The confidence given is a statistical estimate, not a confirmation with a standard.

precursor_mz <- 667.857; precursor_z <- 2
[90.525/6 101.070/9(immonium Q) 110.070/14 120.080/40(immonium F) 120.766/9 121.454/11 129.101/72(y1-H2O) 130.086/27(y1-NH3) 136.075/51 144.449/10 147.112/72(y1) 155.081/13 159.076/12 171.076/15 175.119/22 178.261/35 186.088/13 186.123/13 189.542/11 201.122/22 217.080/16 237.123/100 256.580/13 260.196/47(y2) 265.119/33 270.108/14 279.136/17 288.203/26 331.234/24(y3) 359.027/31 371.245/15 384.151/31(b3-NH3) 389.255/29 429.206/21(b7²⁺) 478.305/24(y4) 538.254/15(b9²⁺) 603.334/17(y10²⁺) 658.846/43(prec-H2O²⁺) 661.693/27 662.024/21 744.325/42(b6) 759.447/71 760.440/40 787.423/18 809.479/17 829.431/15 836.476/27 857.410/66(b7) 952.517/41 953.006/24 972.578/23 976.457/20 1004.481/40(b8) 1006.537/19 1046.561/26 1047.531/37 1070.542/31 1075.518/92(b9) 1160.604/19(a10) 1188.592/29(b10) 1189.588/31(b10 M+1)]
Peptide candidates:
- ERDTNQIFALK (99%)
Matched intensity: 43%; Backbone bonds with an ion: 6 of 10; Measured neutral mass: 1333.699 Da; Residues the ladder does not order: R2-Q6

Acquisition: Sample conditions: organism: Saccharomyces cerevisiae. Protein cleavage by trypsin. Fragmentation technique: HCD.